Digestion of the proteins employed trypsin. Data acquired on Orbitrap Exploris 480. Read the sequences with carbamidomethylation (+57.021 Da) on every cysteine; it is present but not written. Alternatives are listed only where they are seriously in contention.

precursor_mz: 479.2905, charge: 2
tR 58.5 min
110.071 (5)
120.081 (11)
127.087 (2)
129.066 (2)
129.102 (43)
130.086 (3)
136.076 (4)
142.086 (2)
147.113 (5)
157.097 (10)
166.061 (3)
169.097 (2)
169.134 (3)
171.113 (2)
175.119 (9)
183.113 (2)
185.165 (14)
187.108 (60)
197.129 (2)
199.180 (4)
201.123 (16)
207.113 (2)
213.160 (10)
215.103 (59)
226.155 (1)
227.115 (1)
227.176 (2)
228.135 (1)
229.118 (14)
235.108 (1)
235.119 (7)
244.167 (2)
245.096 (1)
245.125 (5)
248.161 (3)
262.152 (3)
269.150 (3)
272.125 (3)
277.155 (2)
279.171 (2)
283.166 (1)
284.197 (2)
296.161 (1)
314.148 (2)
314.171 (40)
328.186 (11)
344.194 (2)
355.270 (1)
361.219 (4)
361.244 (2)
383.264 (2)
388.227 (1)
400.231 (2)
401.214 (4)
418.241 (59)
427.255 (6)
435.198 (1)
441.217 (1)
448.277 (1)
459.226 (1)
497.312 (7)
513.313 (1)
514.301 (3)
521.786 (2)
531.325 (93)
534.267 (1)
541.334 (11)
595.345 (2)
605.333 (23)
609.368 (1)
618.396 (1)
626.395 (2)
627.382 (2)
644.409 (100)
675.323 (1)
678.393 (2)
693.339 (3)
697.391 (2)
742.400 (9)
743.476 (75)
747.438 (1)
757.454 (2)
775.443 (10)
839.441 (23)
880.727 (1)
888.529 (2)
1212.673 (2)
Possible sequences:
#1 DVVLIGVSR, probability 99%
Chemical formula: C42H76N12O13 | Error: +1.0 ppm | Bonds covered: 7 of 8 | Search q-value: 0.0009 | Measured neutral mass: 956.566 Da | Cleavage: one end was not made by the enzyme | Order not shown by the fragments: D1-V2
Interpreted peaks:
  175.119 y1
  262.152 y2
  361.219 y3
  418.241 y4
  531.325 y5
  644.409 y6
  743.476 y7
  215.103 b2
  314.171 b3
  427.255 b4
  245.125 y2-NH3
  344.194 y3-NH3
  400.231 y4-H2O
  401.214 y4-NH3
  513.313 y5-H2O
  514.301 y5-NH3
  626.395 y6-H2O
  627.382 y6-NH3
  296.161 b3-H2O
  187.108 a2
  129.102 GV-CO internal
  157.097 GV internal
  171.113 IG internal
  185.165 VL-CO internal
  199.180 LI-CO internal
  213.160 VL internal
  227.176 LI internal
  284.197 LIG internal
  383.264 VLIG internal